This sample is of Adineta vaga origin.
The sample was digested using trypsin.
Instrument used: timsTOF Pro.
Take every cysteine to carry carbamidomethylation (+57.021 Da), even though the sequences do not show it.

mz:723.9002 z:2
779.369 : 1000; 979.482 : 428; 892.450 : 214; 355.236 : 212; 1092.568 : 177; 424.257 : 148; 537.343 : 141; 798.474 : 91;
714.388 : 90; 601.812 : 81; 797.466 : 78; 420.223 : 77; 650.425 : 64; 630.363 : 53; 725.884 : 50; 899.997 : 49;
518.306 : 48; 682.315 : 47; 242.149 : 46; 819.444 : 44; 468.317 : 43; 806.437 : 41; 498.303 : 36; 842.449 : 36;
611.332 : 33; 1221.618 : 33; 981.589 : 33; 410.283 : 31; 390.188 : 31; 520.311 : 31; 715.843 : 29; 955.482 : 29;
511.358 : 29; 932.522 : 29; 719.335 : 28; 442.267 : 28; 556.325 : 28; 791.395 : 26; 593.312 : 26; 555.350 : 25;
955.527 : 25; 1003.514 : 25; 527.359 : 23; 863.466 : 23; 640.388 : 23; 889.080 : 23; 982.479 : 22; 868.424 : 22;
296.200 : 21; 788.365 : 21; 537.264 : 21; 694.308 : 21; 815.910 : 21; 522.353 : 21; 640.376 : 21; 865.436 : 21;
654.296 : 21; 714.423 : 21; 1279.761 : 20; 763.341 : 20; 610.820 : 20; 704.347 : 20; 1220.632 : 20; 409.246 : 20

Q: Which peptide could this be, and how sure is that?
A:
- ILQLSIPFDSASR: confident, 99%

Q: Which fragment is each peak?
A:
- 242.15: internal LQ
- 355.24: b_3
- 390.19: y_7(2+)
- 420.22: y_4
- 442.27: internal LQLS
- 468.32: b_4
- 527.36: a_5
- 537.34: b_5-H2O
- 555.35: b_5
- 601.81: y_11-H2O(2+)
- 610.82: y_11(2+)
- 650.43: b_6-H2O
- 682.32: y_6
- 779.37: y_7
- 892.45: y_8
- 979.48: y_9
- 1092.57: y_10
- 1220.63: y_11

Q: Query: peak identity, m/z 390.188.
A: The peak at m/z 390.188 is the ion y_7(2+), which here means the last 7 residues (PFDSASR), charge 2+.

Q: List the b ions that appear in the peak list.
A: b3, b4 and b5.

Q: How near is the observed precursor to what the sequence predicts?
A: Theory gives m/z 723.9012; the error is then -1.4 ppm.